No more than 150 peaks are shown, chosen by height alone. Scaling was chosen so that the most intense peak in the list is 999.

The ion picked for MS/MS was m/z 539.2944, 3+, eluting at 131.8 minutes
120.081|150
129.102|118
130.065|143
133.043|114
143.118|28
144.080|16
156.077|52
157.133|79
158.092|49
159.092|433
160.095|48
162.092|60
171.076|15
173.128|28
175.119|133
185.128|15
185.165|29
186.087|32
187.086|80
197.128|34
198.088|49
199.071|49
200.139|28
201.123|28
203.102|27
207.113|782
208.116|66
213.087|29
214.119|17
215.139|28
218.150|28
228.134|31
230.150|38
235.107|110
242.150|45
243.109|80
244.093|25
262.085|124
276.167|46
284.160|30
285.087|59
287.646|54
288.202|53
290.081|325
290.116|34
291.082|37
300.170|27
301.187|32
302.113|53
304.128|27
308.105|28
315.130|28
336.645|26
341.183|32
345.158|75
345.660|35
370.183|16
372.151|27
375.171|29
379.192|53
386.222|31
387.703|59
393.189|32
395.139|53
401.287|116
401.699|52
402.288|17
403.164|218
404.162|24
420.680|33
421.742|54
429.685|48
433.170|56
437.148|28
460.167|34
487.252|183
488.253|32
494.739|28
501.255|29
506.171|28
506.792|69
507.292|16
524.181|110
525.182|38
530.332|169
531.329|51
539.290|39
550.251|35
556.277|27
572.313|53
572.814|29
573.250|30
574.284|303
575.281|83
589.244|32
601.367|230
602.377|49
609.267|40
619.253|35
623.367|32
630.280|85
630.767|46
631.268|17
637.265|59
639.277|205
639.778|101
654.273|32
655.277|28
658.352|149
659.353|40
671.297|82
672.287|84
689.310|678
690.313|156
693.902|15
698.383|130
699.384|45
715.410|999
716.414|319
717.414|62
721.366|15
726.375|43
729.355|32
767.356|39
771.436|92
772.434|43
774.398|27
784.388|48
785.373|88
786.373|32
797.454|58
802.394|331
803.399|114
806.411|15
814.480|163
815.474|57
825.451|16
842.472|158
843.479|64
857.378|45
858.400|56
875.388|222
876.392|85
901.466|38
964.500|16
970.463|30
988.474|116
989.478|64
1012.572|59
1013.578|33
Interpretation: TKDTENLVNAELLR - very high, 99%
Modified residues: none
Molecular formula: C68H118N20O25
Calculated monoisotopic mass: 1614.8577 Da
Intensity explained: 37%
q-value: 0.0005
Neutral mass: 1614.861 Da
Order taken from the database: T1-K2, D3-N6
Assignments: 158.09 y1-NH3 | 175.12 y1 | 230.15 b2 | 288.20 y2 | 301.19 y5(2+) | 315.13 internal NAE | 336.65 b6-NH3(2+) | 345.16 b6(2+) | 345.66 b6(2+) M+1 | 393.19 b7-NH3(2+) | 401.29 y3 | 401.70 b7(2+) | 402.29 y3 M+1 | 460.17 internal DTEN | 530.33 y4 | 539.29 p(3+) | 601.37 y5 | 671.30 b6-H2O | 672.29 b6-NH3 | 689.31 b6 | 690.31 b6 M+1 | 698.38 y6-NH3 | 699.38 y6-NH3 M+1 | 715.41 y6 | 716.41 y6 M+1 | 717.41 y6 M+2 | 774.40 a7 | 784.39 b7-H2O | 785.37 b7-NH3 | 786.37 b7-NH3 M+1 | 797.45 y7-NH3 | 802.39 b7 | 803.40 b7 M+1 | 814.48 y7 | 901.47 b8

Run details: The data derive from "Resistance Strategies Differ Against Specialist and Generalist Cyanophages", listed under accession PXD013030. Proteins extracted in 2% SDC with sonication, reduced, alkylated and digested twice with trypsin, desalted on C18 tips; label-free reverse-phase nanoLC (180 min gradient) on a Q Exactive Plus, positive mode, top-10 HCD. Sample details: organism: Synechococcus; treatment: cyanophage infection. Proteins were proteolysed with trypsin. The method of fragmentation was HCD.